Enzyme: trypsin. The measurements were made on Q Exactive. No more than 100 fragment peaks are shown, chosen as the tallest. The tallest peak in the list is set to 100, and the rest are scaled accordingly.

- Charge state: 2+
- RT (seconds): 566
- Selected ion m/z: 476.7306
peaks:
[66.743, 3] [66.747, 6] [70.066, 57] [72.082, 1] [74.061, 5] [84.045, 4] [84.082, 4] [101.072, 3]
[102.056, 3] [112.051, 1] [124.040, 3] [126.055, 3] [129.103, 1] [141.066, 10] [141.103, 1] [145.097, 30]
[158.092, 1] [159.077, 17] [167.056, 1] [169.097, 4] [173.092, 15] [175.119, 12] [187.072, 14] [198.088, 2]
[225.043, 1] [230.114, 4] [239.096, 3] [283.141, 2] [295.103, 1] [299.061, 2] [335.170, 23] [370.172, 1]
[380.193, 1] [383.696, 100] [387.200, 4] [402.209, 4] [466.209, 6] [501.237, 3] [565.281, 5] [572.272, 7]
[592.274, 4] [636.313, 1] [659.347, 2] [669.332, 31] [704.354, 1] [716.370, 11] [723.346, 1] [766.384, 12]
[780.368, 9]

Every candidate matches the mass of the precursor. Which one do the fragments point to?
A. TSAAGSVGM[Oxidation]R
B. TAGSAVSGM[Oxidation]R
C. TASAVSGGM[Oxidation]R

Which one? B, TAGSAVSGM[Oxidation]R. Compare the matched b and y ions: 3 for A, 9 for B and 3 for C.

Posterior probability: 0.95
Explained peaks: 72.082 is imm. V | 74.061 is a1 | 145.097 is a2 | 158.092 is y1-NH3 | 173.092 is b2 | 175.119 is y1 | 230.114 is b3 | 283.141 is y5^2 | 370.172 is b5-H2O | 402.209 is y4-CH4SO | 466.209 is y4 | 565.281 is y5 | 636.313 is y6 | 659.347 is y7-CH4SO | 716.370 is y8-CH4SO | 723.346 is y7 | 780.368 is y8